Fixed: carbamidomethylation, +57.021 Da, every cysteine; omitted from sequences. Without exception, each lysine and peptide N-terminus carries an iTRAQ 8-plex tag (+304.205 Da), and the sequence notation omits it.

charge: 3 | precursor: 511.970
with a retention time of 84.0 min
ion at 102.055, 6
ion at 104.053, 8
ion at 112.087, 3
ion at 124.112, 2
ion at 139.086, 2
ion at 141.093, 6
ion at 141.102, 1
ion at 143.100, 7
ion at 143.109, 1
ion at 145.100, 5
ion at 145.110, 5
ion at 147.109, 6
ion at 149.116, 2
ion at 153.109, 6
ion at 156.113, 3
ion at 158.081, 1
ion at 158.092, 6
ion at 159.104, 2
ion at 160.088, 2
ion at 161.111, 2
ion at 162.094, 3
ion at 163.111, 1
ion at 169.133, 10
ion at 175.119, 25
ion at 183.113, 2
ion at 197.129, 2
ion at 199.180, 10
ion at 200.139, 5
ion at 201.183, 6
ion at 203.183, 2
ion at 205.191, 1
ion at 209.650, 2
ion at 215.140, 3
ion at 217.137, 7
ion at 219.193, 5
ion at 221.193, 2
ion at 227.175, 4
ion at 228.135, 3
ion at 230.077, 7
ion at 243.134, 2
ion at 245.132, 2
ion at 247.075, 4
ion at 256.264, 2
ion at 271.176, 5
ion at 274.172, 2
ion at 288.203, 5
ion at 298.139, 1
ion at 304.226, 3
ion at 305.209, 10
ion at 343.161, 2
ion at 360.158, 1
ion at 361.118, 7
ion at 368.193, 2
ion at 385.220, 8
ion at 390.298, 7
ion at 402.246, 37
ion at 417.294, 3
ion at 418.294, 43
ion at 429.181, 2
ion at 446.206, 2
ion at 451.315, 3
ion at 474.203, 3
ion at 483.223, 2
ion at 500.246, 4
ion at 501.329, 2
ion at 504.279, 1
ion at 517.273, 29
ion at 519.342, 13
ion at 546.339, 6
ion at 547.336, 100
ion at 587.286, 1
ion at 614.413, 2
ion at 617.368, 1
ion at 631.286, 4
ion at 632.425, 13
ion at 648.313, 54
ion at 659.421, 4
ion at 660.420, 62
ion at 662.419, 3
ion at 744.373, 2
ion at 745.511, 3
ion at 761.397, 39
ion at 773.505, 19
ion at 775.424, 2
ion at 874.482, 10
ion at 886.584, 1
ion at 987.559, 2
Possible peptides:
1. LELLLMDNLR (prob. 0.99)
Species: Homo sapiens; Residues the ladder does not order: none
Annotation:
  102.06 imm E
  104.05 imm M
  112.09 imm R-NH3
  158.09 y1-NH3
  175.12 y1
  199.18 LL-CO internal
  200.14 NL-CO internal
  215.14 EL-CO internal
  217.14 LM-CO internal
  227.18 LL internal
  228.14 NL internal
  230.08 DN internal
  243.13 EL internal
  245.13 LM internal
  247.08 MD internal
  271.18 y2-NH3
  288.20 y2
  343.16 DNL internal
  360.16 LMD internal
  361.12 MDN internal
  385.22 y3-NH3
  390.30 a1
  402.25 y3
  418.29 b1
  474.20 LMDN internal
  500.25 y4-NH3
  517.27 y4
  519.34 a2
  547.34 b2
  631.29 y5-NH3
  632.43 a3
  648.31 y5
  660.42 b3
  744.37 y6-NH3
  745.51 a4
  761.40 y6
  773.51 b4
  874.48 y7
  886.58 b5
  987.56 y8

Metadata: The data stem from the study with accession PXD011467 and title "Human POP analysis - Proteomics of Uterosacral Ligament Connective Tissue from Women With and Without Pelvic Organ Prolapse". The sample originates from Homo sapiens. Conditions of this sample: material: uterosacral ligament connective tissue. Proteins were subjected to digestion with trypsin. MS used: Q Exactive.